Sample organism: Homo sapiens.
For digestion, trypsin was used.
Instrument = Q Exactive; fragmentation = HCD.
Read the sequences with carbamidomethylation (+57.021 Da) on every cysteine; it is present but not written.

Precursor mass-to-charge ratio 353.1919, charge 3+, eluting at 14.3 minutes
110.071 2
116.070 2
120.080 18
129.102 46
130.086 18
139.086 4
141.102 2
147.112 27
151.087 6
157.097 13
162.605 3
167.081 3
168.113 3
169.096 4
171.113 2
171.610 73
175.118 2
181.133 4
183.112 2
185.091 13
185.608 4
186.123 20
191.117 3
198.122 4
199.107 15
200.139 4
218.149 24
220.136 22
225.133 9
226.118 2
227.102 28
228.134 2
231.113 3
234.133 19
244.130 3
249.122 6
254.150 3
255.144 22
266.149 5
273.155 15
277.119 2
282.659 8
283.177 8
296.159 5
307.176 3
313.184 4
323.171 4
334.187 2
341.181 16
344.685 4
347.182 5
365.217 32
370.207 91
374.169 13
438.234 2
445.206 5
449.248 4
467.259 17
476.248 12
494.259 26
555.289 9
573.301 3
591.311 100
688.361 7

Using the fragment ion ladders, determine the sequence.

In neutral form, the 3+ precursor at m/z 353.1919 has a mass of 1056.554 Da.

With water plus a proton (19.018) as the starting point, the y ladder from the C-terminus reads:
y1 147.112: +128.094 = K
y2 218.149: +71.037 = A
y3 365.217: +147.068 = F
y4 494.259: +129.042 = E
y5 591.311: +97.052 = P
y6 688.361: +97.050 = P
What is left from the last y ion to MH+: 369.20 = an open gap

Series: b; read from: N-terminus; start: a proton (1.007):
b2 186.123: +185.116 = a gap, perhaps G + K
b3 273.155: +87.032 = S
b4 370.207: +97.052 = P
b5 467.259: +97.052 = P

That gives [185.116 Da]SPPPEFAK; these steps do not settle the rest.

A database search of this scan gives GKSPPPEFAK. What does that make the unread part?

The gap of 185.116 is GK, calculated 185.116.
Whole peptide: calculated 1056.560 Da, measured 1056.554.

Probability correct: 99%
What each peak is: immonium F = 120.080; y1-H2O = 129.102; y1-NH3 = 130.086; y1 = 147.112; int(SP-CO) = 157.097; int(SP-H2O) = 167.081; b2-H2O = 168.113; b2-NH3 = 169.096; y3 2+ = 183.112; int(SP) = 185.091; b4 2+ = 185.608; b2 = 186.123; int(PE-CO) = 199.107; y2-H2O = 200.139; y2 = 218.149; int(PE) = 227.102; b5 2+ = 234.133; int(EF-CO) = 249.122; b3-H2O = 255.144; b3 = 273.155; int(EF) = 277.119; b6 2+ = 282.659; y5 2+ = 296.159; int(KSP) = 313.184; y9 3+ = 334.187; y6 2+ = 344.685; b7 2+ = 347.182; y3 = 365.217; b4 = 370.207; int(PEF) = 374.169; int(PEFA) = 445.206; b5-H2O = 449.248; b5 = 467.259; y4-H2O = 476.248; y4 = 494.259; y5-H2O = 573.301; y5 = 591.311; y6 = 688.361